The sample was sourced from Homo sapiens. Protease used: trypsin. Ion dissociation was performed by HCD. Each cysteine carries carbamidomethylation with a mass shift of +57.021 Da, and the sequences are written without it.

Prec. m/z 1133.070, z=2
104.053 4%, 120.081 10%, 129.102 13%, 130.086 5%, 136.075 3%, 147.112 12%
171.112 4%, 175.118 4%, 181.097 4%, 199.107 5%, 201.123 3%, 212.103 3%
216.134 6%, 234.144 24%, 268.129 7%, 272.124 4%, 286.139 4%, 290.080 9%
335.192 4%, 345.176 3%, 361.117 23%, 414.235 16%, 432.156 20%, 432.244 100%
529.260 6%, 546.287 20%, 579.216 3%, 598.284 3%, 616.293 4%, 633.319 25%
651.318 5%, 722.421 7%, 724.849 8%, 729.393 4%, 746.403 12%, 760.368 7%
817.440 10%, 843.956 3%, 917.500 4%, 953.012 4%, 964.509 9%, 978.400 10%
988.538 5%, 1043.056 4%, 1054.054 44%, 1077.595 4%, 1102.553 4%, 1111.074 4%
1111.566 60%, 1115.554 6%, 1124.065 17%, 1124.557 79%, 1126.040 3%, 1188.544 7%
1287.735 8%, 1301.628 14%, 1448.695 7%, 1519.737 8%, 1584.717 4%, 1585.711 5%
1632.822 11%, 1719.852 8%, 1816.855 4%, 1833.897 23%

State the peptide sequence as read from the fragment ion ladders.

A neutral mass of 2264.125 Da follows from the precursor at m/z 1133.070 with charge 2+.

Beginning at water plus a proton (19.018), read the y ions from the C-terminus:
y1 147.112: +128.094 = K
y2 234.144: +87.032 = S
y3 335.192: +101.048 = T
y4 432.244: +97.052 = P
y5 546.287: +114.043 = N
y6 633.319: +87.032 = S
y7 746.403: +113.084 = L/I
y8 817.440: +71.037 = A
y9 964.509: +147.069 = F
y10 1077.595: +113.086 = L/I
y12 1287.735: +210.140 = a gap that may be L/I + P (this step gives no order)
Last y ion to whole peptide (MH+): 977.40 = an unresolved gap

b series, read from the N-terminus, beginning at a proton (1.007):
b2 290.080: +289.073 = a gap that may be C(+57.02) + E (this step gives no order)
b3 361.117: +71.037 = A
b4 432.156: +71.039 = A
b5 579.216: +147.060 = F
b? 978.400: +399.184 = an unresolved gap
b? 1188.544: +210.144 = a gap that may be L/I + P (this step gives no order)
b? 1301.628: +113.084 = L/I
b? 1448.695: +147.067 = F
b? 1519.737: +71.042 = A
b? 1632.822: +113.085 = L/I
b? 1719.852: +87.030 = S
b? 1833.897: +114.045 = N

That gives [289.073]AAF[399.184][210.144]LFALSNPTSK; these steps do not settle the rest. Leu and Ile weigh the same, so both are written L.

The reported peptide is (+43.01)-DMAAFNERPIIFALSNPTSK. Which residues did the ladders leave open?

The gap of 289.073 is (+43.01)-DM, calculated 289.073.
The gap of 399.184 is NER, calculated 399.187.
The gap of 210.144 is PI, calculated 210.137.
Total: 2264.126 Da calculated, 2264.125 Da from the precursor.

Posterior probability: 99%
Peak identities:
Imm-M 104.05
Imm-F 120.08
y1-H2O 129.10
y1-NH3 130.09
y1 147.11
internal PT-CO 171.11
internal PT-H2O 181.10
internal PT 199.11
internal LS 201.12
internal NP 212.10
y2-H2O 216.13
y2 234.14
internal PTS-H2O 268.13
internal PTS 286.14
b2 290.08
y3 335.19
b3 361.12
y4-H2O 414.24
b4 432.16
y4 432.24
y5-NH3 529.26
y5 546.29
b5 579.22
y6-NH3 616.29
y6 633.32
b11(2+) 651.32
y13(2+) 722.42
b12(2+) 724.85
y7 746.40
b13(2+) 760.37
y8 817.44
y15(2+) 843.96
y16(2+) 917.50
y17(2+) 953.01
y9 964.51
b8 978.40
y18(2+) 988.54
y19(2+) 1054.05
y10 1077.60
parent-H2O(2+) 1124.07
parent-NH3(2+) 1124.56
b10 1188.54
y12 1287.74
b11 1301.63
b12 1448.70
b13 1519.74
b14 1632.82
b15 1719.85
b16-NH3 1816.86
b16 1833.90